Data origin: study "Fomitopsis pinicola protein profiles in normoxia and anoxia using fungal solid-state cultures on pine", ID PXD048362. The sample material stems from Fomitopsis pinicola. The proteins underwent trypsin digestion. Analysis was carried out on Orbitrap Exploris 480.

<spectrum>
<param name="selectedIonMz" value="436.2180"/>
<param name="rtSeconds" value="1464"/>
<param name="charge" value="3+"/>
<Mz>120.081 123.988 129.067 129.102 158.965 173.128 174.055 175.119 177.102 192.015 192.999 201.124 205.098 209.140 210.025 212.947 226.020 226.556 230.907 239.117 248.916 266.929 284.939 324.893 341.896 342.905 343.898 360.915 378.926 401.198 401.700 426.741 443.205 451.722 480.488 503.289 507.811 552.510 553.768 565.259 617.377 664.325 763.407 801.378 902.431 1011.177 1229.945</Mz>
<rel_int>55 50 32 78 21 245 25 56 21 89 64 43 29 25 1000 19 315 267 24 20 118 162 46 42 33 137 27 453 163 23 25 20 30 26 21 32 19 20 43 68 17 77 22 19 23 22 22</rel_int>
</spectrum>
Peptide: SIGFTHVSESSR
Match confidence: 50%
Alternative assignments: SLGFTHVSESSR, 50%
Observed mass: 1305.632 Da
Matched peaks under the best match: y1 at 175.119, y5 at 565.259, y6 at 664.325, y7 at 801.378, y7++ at 401.198, y8 at 902.431, y8++ at 451.722, y10++ at 553.768, b2 at 201.124, y8-NH3++ at 443.205, a2 at 173.128, immonium F at 120.081